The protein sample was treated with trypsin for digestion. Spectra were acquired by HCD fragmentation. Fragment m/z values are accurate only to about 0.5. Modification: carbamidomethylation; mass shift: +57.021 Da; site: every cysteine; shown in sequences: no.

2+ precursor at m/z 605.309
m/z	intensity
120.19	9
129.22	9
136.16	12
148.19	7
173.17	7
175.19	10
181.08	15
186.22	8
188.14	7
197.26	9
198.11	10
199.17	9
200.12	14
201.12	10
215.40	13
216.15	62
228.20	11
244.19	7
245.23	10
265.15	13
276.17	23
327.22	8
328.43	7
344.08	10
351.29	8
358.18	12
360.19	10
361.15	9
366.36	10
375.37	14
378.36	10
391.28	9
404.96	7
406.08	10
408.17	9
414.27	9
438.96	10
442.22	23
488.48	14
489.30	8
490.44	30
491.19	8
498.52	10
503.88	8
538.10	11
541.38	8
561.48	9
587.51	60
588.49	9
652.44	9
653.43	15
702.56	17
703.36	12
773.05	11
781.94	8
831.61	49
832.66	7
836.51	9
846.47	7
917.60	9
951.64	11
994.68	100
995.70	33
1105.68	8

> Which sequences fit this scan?
SQYEDVLVTR
Reliability: very strong, 99%

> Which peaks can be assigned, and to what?
imm Y = 136.16, y1 = 175.19, a2 = 188.14, b2 = 216.15, y2 = 276.17, a3 = 351.29, y3 = 375.37, y4 = 488.48, y5 = 587.51, y5 isotope = 588.49, y6 = 702.56, y7 = 831.61, y7 isotope = 832.66, b8-NH3 = 917.60, y8 = 994.68, y8 isotope = 995.70, y9-NH3 = 1105.68

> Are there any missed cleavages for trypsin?
Zero.

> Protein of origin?
Polyphosphate kinase-2-related domain-containing protein (DR_0132, Q9RY20), residues 123 to 132.

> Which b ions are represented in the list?
b2.